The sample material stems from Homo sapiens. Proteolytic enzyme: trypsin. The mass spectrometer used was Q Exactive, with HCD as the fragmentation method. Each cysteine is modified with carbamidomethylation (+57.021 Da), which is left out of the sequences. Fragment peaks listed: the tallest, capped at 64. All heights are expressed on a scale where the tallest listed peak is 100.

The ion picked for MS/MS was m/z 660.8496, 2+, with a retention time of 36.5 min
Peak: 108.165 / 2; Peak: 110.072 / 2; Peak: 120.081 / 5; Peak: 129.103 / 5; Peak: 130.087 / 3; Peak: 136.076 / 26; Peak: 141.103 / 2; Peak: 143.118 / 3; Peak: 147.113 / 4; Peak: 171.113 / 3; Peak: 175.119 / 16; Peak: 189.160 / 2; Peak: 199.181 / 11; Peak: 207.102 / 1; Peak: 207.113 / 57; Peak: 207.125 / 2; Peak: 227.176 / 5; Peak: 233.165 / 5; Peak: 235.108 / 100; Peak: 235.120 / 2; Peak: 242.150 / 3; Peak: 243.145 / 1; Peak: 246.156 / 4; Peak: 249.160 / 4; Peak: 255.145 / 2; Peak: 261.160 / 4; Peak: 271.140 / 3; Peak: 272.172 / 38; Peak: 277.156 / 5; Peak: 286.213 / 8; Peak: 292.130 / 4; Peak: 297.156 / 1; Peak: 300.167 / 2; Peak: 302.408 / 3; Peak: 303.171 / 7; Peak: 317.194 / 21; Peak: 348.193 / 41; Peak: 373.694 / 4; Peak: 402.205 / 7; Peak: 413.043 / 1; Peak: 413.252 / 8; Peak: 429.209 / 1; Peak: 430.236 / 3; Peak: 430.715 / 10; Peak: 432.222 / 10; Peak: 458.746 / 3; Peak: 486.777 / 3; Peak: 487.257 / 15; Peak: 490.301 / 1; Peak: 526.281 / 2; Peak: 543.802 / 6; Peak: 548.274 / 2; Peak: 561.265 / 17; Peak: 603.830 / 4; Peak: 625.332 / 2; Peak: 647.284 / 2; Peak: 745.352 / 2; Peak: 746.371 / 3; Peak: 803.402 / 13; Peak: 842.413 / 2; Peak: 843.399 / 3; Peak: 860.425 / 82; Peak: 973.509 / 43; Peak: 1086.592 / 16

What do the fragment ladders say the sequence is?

The precursor appears at m/z 660.8496 with charge 2+; its neutral mass is 1319.685 Da.

Starting from water plus a proton (19.018), the y series reads from the C-terminus:
y1 175.119: +156.101 = R
y2 246.156: +71.037 = A
y3 317.194: +71.038 = A
y4 432.222: +115.028 = D
y5 561.265: +129.043 = E
y? 803.402: +242.137 = perhaps E + L/I, or K + N (order unknown)
y? 860.425: +57.023 = G
y? 973.509: +113.084 = L/I
y? 1086.592: +113.083 = L/I
Beyond the last y ion, up to the whole peptide (MH+): 234.10 = perhaps A + Y, or F + S, or H + P (order unknown)

b series read N-terminus first; origin at a proton (1.007):
b2 235.108: +234.101 = perhaps A + Y, or F + S, or H + P (order unknown)
b3 348.193: +113.085 = L/I

Combined: <234.101>LLG<242.137>EDAAR. These steps give only the mass of each gap. Leu and Ile weigh the same, so both are written L.

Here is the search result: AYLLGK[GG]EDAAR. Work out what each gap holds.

The gap of 234.101 is AY, calculated 234.100.
The gap of 242.137 is K[GG], calculated 242.138.
The peptide's calculated mass is 1319.683 Da.

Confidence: 0.99
Peak labels:
* 136.076 = Y immonium
* 143.118 = internal LG-CO
* 171.113 = internal LG
* 175.119 = y1
* 199.181 = internal LL-CO
* 207.113 = a2
* 227.176 = internal LL
* 235.108 = b2
* 246.156 = y2
* 249.160 = internal YL-CO
* 277.156 = internal YL
* 300.167 = y3-NH3
* 317.194 = y3
* 348.193 = b3
* 402.205 = y6 2+
* 413.252 = internal LGK[GG]
* 429.209 = internal GK[GG]E
* 430.715 = y7 2+
* 432.222 = y4
* 487.257 = y8 2+
* 543.802 = y9 2+
* 561.265 = y5
* 625.332 = y10 2+
* 803.402 = y6
* 842.413 = y7-H2O
* 843.399 = y7-NH3
* 860.425 = y7
* 973.509 = y8
* 1086.592 = y9